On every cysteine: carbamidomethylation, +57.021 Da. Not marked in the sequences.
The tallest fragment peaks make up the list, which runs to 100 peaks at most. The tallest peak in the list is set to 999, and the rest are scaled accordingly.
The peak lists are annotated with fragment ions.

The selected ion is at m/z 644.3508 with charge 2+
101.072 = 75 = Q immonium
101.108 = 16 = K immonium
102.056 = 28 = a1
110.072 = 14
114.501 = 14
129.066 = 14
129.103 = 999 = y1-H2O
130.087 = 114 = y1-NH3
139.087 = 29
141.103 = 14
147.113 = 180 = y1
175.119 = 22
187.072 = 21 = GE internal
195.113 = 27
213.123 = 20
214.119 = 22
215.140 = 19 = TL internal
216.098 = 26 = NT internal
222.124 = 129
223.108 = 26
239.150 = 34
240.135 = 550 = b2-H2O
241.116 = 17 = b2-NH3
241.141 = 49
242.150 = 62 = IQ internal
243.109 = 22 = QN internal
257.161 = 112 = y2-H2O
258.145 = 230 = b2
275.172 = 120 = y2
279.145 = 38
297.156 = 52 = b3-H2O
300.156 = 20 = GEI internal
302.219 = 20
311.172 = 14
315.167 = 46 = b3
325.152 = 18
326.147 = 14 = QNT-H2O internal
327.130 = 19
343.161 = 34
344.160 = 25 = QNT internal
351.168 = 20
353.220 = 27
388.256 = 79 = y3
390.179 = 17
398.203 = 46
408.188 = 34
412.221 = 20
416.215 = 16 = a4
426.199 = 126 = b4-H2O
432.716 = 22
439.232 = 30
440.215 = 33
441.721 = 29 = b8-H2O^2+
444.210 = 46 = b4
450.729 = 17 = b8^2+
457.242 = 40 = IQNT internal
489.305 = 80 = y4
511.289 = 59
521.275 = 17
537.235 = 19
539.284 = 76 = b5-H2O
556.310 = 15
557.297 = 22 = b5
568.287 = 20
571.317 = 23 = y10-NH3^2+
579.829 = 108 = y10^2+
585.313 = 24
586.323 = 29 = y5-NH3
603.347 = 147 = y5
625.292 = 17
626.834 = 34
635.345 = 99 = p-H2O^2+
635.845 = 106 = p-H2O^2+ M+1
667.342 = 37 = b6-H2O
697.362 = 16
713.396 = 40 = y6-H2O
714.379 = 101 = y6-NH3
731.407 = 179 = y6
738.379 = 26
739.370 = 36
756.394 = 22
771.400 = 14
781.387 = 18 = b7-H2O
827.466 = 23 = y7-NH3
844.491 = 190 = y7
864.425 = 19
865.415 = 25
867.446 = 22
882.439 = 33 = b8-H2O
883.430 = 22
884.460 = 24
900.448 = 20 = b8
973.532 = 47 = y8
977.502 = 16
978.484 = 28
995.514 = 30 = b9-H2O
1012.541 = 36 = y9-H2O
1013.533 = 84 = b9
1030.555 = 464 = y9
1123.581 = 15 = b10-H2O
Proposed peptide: EKGEIQNTLQK
Confidence in the match: 0.99
Alternatives: none
Modifications: none; Molecular formula: C54H94N16O20; Monoisotopic mass: 1286.6830 Da; Precursor error: +3.1 ppm; Cleavages seen: 10 of 10

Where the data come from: Species sampled: Ursus arctos arctos. Plasma proteomics of wild subadult Scandinavian brown bears sampled during hibernation (winter) and in the active state (summer). Paired winter and summer samples from the same bears allow identification of proteins linked to hibernation physiology. Sample conditions: material: blood plasma (EDTA); extract: 50K MWCO filter permeate. Digestion was done with trypsin. MS2 spectra: HCD, acquired on Q Exactive HF.